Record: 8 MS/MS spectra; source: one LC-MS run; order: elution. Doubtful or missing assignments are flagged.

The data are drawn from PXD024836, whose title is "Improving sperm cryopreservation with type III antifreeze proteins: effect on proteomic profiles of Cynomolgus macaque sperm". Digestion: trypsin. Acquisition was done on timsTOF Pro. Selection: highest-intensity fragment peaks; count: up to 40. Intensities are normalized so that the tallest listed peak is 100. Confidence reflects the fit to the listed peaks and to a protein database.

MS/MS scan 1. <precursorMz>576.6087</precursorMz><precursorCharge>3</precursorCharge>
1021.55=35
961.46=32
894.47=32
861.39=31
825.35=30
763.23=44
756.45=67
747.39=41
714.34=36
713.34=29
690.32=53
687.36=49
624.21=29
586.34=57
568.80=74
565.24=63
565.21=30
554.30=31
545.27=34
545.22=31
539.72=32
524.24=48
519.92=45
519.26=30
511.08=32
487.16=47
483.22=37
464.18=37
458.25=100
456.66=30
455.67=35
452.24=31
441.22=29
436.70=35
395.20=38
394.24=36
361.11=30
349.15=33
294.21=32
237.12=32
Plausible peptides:
1. TTTC(cam)QDAGHAVKPWR, 0.90
Backbone bonds with an ion: 6 of 14 | Order taken from the database: T1-C4, A7-H9, A10-V11, P13-R15
Fragment annotation:
| m/z | ion |
|---|---|
| 441.22 | y3-NH3+ |
| 458.25 | y3+ |
| 464.18 | b4+ |
| 568.80 | y10++ |
| 586.34 | y4+ |
| 756.45 | y6+ |
| 1021.55 | y9+ |

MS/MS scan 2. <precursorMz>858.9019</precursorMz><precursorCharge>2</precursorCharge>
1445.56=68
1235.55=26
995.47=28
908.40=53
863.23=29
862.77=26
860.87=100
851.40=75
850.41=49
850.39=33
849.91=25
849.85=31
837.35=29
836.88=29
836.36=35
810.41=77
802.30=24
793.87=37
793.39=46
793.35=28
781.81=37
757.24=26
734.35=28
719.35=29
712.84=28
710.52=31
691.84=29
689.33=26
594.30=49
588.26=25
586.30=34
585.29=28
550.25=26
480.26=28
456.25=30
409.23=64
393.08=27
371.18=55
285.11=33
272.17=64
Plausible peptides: no confident match

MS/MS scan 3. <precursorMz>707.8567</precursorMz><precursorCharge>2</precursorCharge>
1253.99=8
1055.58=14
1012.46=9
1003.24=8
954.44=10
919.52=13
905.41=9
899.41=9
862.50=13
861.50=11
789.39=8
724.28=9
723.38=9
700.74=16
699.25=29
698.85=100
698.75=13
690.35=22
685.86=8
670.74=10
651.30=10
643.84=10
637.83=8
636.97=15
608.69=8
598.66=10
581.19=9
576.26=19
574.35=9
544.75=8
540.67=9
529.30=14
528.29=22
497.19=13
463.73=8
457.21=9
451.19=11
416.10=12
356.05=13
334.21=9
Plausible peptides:
1. ETEHGTSVLQSVK, 0.85
Backbone bonds with an ion: 5 of 12 | Order taken from the database: E1-E3, T6-V8, Q10-K13
Fragment annotation:
| m/z | ion |
|---|---|
| 497.19 | b4+ |
| 528.29 | y10++ |
| 574.35 | y5+ |
| 576.26 | b11-H2O++ |
| 698.85 | precursor-H2O++ |
| 724.28 | b7-H2O+ |
| 861.50 | y8+ |
| 954.44 | b9+ |
| 1055.58 | y10+ |

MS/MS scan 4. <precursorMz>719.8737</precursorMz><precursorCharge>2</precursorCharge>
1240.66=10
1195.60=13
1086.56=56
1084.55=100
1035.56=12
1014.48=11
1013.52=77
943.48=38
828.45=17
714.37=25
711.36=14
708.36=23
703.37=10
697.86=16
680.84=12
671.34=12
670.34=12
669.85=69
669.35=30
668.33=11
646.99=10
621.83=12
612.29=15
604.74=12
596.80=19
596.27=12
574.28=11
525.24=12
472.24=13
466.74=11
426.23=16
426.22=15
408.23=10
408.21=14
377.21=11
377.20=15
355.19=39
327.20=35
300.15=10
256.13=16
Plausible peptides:
1. TPGVAADLSHIETK, 0.99
Backbone bonds with an ion: 8 of 13 | Order taken from the database: A6-D7, S9-I11, E12-K14
Fragment annotation:
| m/z | ion |
|---|---|
| 256.13 | b3+ |
| 327.20 | a4+ |
| 355.19 | b4+ |
| 377.20 | y3+ |
| 408.21 | b5-H2O+ |
| 426.23 | b5+ |
| 612.29 | b7+ |
| 669.35 | y13++ |
| 711.36 | precursor-NH3++ |
| 714.37 | y6+ |
| 1013.52 | y9+ |
| 1084.55 | y10+ |
| 1240.66 | y12+ |

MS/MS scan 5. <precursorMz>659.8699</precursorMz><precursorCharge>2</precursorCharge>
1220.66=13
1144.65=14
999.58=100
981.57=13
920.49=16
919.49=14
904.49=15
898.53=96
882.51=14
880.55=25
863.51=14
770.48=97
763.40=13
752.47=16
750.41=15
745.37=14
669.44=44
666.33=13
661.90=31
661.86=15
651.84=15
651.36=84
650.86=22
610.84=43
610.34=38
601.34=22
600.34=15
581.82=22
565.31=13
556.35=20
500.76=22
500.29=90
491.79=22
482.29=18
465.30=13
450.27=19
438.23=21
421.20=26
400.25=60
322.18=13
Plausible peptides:
1. VGYTQTLRPGVK, 0.99
Backbone bonds with an ion: 8 of 11 | Order taken from the database: P9-K12
Fragment annotation:
| m/z | ion |
|---|---|
| 400.25 | y4+ |
| 421.20 | b4+ |
| 500.29 | y9++ |
| 556.35 | y5+ |
| 581.82 | y10++ |
| 610.34 | y11++ |
| 610.84 | y11++ 13C |
| 650.86 | precursor-H2O++ |
| 651.36 | precursor-NH3++ |
| 669.44 | y6+ |
| 752.47 | y7-H2O+ |
| 763.40 | b7+ |
| 770.48 | y7+ |
| 898.53 | y8+ |
| 919.49 | b8+ |
| 920.49 | b8+ 13C |
| 981.57 | y9-H2O+ |
| 999.58 | y9+ |

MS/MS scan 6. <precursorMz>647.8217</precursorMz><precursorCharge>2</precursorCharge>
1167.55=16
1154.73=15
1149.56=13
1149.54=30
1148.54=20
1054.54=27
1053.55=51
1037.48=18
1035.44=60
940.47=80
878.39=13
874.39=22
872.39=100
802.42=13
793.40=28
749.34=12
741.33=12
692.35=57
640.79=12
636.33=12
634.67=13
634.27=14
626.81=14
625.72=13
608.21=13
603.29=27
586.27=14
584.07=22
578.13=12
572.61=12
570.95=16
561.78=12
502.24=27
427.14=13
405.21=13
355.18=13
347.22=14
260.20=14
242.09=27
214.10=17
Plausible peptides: no peptide assigned

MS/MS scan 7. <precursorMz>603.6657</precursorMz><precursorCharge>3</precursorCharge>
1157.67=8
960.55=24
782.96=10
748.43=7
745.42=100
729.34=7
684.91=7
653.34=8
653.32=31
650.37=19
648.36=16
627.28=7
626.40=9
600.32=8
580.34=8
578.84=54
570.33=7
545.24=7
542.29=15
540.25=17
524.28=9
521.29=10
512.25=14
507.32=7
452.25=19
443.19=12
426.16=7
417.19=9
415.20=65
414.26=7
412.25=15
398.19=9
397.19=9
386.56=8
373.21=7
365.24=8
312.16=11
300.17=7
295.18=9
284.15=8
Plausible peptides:
1. DMT(-h2o)IPIPVSKPPVFTGK, 0.25
2. D(-h2o)MTIPIPVSKPPVFTGK, 0.15
Localization is not certain.
Fragment annotation for the first candidate:
| m/z | ion |
|---|---|
| 373.21 | y7++ |
| 415.20 | a4+ |
| 443.19 | b4+ |
| 452.25 | y4+ |
| 512.25 | a5+ |
| 524.28 | b10-NH3++ |
| 540.25 | b5+ |
| 542.29 | internal PPVFT |
| 570.33 | y11-NH3++ |
| 578.84 | y11++ |
| 648.36 | y6+ |
| 653.34 | b6+ |
| 745.42 | y7+ |
| 960.55 | y9+ |

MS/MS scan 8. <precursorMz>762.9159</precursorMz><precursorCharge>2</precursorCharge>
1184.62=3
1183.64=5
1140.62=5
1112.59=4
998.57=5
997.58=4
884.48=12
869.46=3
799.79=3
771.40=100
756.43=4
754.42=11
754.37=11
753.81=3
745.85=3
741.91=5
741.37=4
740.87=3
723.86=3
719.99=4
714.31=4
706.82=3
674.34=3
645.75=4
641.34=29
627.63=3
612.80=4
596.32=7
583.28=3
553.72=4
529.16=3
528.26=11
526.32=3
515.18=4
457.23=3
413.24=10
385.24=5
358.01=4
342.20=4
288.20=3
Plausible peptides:
1. DILADLIPK(carb)EQAR, 0.90
Backbone bonds with an ion: 6 of 12 | Order taken from the database: D1-L3, K9-R13
Fragment annotation:
| m/z | ion |
|---|---|
| 342.20 | b3+ |
| 385.24 | a4+ |
| 413.24 | b4+ |
| 528.26 | b5+ |
| 641.34 | b6+ |
| 674.34 | y5+ |
| 754.37 | y6-NH3+ |
| 754.42 | b7+ |
| 771.40 | y6+ |
| 884.48 | y7+ |
| 997.58 | y8+ |
| 1112.59 | y9+ |
| 1183.64 | y10+ |